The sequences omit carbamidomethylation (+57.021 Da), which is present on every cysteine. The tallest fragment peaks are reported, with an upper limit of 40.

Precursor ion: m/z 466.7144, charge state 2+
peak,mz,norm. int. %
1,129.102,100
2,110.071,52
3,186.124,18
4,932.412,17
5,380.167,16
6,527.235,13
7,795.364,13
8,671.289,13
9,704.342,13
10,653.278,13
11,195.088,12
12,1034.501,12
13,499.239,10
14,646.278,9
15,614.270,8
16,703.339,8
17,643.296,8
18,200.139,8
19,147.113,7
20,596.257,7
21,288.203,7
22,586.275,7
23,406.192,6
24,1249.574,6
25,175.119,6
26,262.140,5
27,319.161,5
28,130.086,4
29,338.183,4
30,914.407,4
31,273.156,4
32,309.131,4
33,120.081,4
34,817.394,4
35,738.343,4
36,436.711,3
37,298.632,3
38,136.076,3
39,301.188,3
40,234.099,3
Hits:
* HGGGAFSGKD | 0.99
Calculated monoisotopic mass: 931.4148 Da
Precursor mass error: -0.6 ppm
Explained intensity: 51%
Bonds covered: 7 of 9
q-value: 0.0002
Observed mass: 931.414 Da
Peptide ends: one end was not made by the enzyme
Residues the ladder does not order: K9-D10
Fragment annotation: imm H at 110.071; internal-GK at 186.124; b5 at 380.167; b6 at 527.235; y9 at 795.364; b8 at 671.289; b8-18 at 653.278; b2 at 195.088; a6 at 499.239; b7 at 614.270; a8 at 643.296; b7-18 at 596.257; a7 at 586.275; y4 at 406.192; y2 at 262.140; y3 at 319.161; internal-SGK at 273.156; b4 at 309.131; imm F at 120.081; y8 at 738.343; b7-18^2 at 298.632; b3-18 at 234.099

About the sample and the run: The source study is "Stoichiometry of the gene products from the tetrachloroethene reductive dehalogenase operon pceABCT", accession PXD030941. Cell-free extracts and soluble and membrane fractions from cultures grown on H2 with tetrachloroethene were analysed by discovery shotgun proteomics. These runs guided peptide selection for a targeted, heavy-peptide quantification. The proteins had been digested by trypsin. Spectra were acquired on Orbitrap Exploris 480.